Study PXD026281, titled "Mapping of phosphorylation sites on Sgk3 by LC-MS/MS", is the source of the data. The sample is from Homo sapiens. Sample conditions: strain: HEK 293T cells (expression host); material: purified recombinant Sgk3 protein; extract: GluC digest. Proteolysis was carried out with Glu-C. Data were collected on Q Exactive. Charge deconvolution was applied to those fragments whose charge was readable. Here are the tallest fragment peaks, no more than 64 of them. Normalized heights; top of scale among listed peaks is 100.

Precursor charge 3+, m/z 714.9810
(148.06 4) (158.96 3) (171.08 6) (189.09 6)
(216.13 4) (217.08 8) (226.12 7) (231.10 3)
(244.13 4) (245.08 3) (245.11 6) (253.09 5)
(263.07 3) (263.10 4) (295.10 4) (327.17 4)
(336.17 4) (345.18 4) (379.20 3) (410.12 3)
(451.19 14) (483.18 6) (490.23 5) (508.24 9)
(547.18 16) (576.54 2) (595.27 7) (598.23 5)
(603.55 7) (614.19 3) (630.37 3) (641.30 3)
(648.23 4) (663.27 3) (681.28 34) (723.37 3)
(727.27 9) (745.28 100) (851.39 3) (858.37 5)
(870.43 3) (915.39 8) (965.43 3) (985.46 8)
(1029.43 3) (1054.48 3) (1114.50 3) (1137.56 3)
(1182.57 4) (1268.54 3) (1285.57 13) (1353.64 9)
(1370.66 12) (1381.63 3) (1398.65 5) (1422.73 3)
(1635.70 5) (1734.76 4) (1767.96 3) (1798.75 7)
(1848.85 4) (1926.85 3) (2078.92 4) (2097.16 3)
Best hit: TDKYSKFDENGLPTHDM[Oxidation]E - 0.99
Mods: oxidation on M17; Elemental formula: C91H135N23O35S; Intensity explained: 83%; Bond coverage: 16 of 17; Protein's organism: Homo sapiens; Neutral mass: 2141.921 Da; Order taken from the database: T1-D2
Peak labels: 148.06: y1, 189.09: a2, 216.13: int SK, 217.08: b2, 231.10: y2-CH4SO, 244.13: int DK, 245.08: int DE, 253.09: int HD, 263.07: int DM[Oxidation], 263.10: int FD, 295.10: y2, 327.17: b3-H2O, 336.17: int PTH, 345.18: b3, 379.20: int KYS, 410.12: y3, 451.19: int PTHD, 483.18: y4-CH4SO, 490.23: b4-H2O, 508.24: b4, 547.18: y4, 595.27: b5, 598.23: int PTHDM[Oxidation], 648.23: y5, 681.28: y6-CH4SO, 723.37: b6, 727.27: y6-H2O, 745.28: y6, 851.39: y8-CH4SO, 858.37: y7, 870.43: b7, 915.39: y8, 965.43: y9-CH4SO, 985.46: b8, 1029.43: y9, 1114.50: b9, 1268.54: b11-NH3, 1285.57: b11, 1370.66: a12, 1381.63: b12-NH3, 1398.65: b12, 1635.70: y14, 1734.76: y15-CH4SO, 1798.75: y15, 1848.85: b16, 1926.85: y16